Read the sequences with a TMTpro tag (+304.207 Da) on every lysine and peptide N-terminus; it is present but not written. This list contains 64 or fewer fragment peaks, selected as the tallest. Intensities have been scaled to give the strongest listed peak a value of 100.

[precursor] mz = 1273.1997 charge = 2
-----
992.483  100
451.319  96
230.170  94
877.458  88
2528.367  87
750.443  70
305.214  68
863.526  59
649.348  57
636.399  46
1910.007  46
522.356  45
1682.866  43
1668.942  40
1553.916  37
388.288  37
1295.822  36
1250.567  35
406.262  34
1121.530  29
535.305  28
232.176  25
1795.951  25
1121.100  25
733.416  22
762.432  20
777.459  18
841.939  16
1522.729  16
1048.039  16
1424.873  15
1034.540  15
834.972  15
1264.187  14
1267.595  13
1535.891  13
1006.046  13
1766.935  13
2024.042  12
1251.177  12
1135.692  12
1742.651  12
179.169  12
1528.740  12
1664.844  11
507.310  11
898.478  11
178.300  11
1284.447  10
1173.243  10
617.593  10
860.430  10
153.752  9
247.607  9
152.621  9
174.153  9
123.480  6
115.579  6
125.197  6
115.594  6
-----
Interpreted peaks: 305.214 is whole tag, 406.262 is b_1, 451.319 is y_1, 507.310 is a_2, 522.356 is y_2, 535.305 is b_2, 636.399 is y_3, 649.348 is b_3, 733.416 is y_4-NH3, 750.443 is y_4, 762.432 is b_4, 777.459 is y_8^2, 834.972 is y_9^2, 841.939 is b_9^2, 860.430 is b_5-NH3, 863.526 is y_5, 877.458 is b_5, 898.478 is b_10^2, 992.483 is b_6, 1006.046 is y_12^2, 1048.039 is b_13^2, 1121.530 is b_7, 1250.567 is b_8, 1264.187 is precursor-H2O^2, 1295.822 is y_6, 1424.873 is y_7, 1535.891 is y_8-H2O, 1553.916 is y_8, 1664.844 is b_9-H2O, 1668.942 is y_9, 1682.866 is b_9, 1766.935 is y_10-NH3, 1795.951 is b_10, 1910.007 is b_11, 2024.042 is b_12
Peptide: TENLDDEEKLNNAK (confidence 0.99)
Modified residues: only the fixed ones; Calculated monoisotopic mass: 2544.3853 Da; Precursor mass error: -0.2 ppm; Cleavages seen: 13 of 13; Source protein: Plastin-2 (Lcp1, Q61233); Residues: 571-584; Species: Mus musculus; Observed mass: 2544.385 Da

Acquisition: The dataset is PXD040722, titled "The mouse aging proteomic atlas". Sample from Mus musculus. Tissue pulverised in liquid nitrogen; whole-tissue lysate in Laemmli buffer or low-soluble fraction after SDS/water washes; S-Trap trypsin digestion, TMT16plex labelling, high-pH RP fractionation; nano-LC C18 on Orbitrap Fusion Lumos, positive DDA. Conditions of this sample: strain: C57BL/6J; genotype: wild type; mixed in run: ages 6, 15, 24 and 30 months. Digestion of the proteins employed trypsin. Mass spectrometer used: Orbitrap Fusion Lumos.